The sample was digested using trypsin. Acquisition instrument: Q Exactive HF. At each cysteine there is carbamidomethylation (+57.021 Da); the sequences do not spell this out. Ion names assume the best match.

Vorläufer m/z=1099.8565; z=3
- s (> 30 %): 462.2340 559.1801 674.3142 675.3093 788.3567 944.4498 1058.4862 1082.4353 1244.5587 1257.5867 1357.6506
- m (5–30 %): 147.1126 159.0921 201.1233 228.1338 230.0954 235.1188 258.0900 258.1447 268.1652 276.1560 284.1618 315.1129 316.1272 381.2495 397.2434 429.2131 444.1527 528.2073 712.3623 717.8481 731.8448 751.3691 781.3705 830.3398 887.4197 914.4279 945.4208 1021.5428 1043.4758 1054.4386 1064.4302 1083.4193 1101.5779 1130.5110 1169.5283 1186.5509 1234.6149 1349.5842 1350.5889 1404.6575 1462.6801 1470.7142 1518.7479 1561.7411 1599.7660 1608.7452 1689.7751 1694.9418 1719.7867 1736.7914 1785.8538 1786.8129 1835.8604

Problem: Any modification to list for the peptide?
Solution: Nope.

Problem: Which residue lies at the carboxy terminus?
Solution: It is lysine (K).

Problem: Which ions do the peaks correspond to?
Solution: 147.11 y1+ +K; 276.16 y2+ +E; 462.23 y3+ +W; 674.31 y5+ +PD; 788.36 y6+ +N; 887.42 y7+ +V; 944.45 y8+ +G; 1058.49 y9+ +N; 1186.55 y10+ +Q; 1257.59 y11+ +A; 1404.66 y12+ +F; 1608.75 y14+ +GF; 1736.79 y15+ +Q; 1835.86 y16+ +V; 258.09 b2+ +PC; 315.11 b3+ +G; 444.15 b4+ +E; 559.18 b5+ +D; 1082.44 b9+; 1349.58 b12+ +PLG; 675.31 b12++; 1462.68 b13+ +I; 731.84 b13++; 1561.74 b14+ +V; 781.37 b14++; 1689.78 b15+ +Q; 258.14 y2-H2O+; 1169.53 y10-NH3+; 1719.79 y15-NH3+; 1064.43 b9-H2O+; 230.10 a2+; 1054.44 a9+; 201.12 LS internal; 228.13 VQ internal; 235.12 HP internal; 268.17 PLG internal; 316.13 WE internal; 381.25 PLGI internal; 528.21 PDWE internal; 159.09 imm W; 1350.59 b12+ isotope

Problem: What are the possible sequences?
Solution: PCGEDWLSHPLGIVQGFFAQNGVNPDWEK (prob. 99%)

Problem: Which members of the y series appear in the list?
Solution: y1, y2, y3, y5, y6, y7, y8, y9, y10, y11, y12, y14, y15 and y16.

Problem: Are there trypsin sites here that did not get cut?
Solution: Zero.

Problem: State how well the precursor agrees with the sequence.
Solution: A theoretical m/z of 1099.8523 puts the error at +3.9 ppm.

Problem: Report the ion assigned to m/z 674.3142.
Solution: The peak at m/z 674.3142 comes from y5+, that is, the last 5 residues (PDWEK), charge 1+.